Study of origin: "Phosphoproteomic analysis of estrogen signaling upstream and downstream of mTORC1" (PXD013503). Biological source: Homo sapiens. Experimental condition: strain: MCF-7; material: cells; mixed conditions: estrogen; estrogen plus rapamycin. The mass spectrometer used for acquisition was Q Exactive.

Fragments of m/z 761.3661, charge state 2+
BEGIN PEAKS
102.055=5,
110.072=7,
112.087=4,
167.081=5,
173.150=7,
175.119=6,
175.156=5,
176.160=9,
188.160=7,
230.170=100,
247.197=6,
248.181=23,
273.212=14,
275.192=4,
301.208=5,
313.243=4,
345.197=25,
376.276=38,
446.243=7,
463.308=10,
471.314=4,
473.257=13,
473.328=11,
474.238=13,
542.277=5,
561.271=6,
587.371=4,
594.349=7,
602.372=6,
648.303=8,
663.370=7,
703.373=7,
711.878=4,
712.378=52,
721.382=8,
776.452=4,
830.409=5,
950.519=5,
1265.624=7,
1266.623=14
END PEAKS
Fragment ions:
230.17,whole tag
712.38,p-H3PO4++
376.28,y(1)
345.20,b(1)
474.24,b(2)
463.31,y(2)
648.30,b(4)
663.37,y(4)-H3PO4
594.35,y(3)
446.24,a(2)
561.27,b(3)
950.52,y(7)-H3PO4
830.41,b(6)-H3PO4
102.06,immonium E
776.45,y(5)-H3PO4
Likeliest peptide: (tmt)-DESSLS(ph)MSK(tmt)
P(correct): 98%
Modifications: a TMT 6/10/11-plex tag on the N-terminus, phosphorylation on S6 and a TMT 6/10/11-plex tag on K9; Formula: C54[13C]8H107N12[15N]2O25PS; Mass error: -1.5 ppm; Intensity explained: 61%; Taxon: Homo sapiens; Residues the ladder does not order: L5-S6